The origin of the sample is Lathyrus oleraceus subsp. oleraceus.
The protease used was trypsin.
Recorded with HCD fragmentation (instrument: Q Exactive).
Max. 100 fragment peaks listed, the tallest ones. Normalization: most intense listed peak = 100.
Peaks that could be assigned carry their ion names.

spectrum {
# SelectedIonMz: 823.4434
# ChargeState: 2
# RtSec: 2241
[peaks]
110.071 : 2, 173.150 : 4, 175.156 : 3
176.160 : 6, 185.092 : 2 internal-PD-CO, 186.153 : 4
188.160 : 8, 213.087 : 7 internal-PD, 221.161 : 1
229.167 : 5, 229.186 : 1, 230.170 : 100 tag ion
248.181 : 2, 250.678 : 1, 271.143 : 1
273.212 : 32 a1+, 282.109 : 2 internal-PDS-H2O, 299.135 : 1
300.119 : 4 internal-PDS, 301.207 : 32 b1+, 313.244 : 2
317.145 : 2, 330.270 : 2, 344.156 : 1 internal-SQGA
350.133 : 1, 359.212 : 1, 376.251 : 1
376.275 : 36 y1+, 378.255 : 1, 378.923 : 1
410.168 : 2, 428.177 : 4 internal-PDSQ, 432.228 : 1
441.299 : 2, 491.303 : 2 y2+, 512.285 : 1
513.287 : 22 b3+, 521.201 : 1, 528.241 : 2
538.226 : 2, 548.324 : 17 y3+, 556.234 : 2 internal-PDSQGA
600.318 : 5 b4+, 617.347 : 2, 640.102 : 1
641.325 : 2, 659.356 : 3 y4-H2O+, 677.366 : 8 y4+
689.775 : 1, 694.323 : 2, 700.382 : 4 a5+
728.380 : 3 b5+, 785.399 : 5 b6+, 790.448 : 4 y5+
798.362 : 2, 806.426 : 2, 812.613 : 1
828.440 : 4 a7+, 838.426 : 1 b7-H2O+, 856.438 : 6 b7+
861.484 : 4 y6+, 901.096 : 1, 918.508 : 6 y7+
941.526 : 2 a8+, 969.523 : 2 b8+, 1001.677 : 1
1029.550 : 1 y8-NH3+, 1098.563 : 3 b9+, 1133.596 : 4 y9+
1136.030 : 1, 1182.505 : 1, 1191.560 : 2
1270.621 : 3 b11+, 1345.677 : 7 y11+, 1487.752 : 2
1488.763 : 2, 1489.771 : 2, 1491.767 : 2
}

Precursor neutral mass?
Result 1644.872 Da; calc: (m/z − 1.00728) × 2.

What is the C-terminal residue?
Lysine, i.e. K.

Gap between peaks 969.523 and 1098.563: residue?
The observed gap, 129.040, agrees with the residue mass of glutamate (E), 129.043.

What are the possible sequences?
- (tmt)-APDSQGALEGDK(tmt) - confident, 99%

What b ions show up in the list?
b1, b3, b4, b5, b6, b7, b8, b9 and b11.

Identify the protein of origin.
Hyaluronan/mRNA-binding protein domain-containing protein (KIW84_033284, A0A9D4XWH1, Pisum sativum), residues 109 to 120.